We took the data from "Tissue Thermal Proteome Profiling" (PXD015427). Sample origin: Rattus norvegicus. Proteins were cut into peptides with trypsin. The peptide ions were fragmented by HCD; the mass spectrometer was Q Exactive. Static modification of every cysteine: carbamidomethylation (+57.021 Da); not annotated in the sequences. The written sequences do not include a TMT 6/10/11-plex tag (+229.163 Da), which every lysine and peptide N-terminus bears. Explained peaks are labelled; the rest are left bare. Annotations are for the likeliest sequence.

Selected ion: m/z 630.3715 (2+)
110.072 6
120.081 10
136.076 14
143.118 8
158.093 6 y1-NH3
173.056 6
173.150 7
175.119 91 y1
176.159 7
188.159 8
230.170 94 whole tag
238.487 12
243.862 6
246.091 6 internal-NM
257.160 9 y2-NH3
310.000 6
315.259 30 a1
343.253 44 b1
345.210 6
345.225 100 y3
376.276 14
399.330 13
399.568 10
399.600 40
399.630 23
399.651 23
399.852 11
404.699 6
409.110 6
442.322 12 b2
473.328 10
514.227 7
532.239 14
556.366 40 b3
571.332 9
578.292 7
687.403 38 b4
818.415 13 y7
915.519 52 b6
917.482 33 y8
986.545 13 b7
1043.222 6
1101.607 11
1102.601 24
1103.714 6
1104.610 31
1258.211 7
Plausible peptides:
  LVNMLDAVR [confident]
Calculated monoisotopic mass: 1258.7270 Da; Precursor mass error: +1.1 ppm; Backbone bonds with an ion: 7 of 8; Species: Rattus norvegicus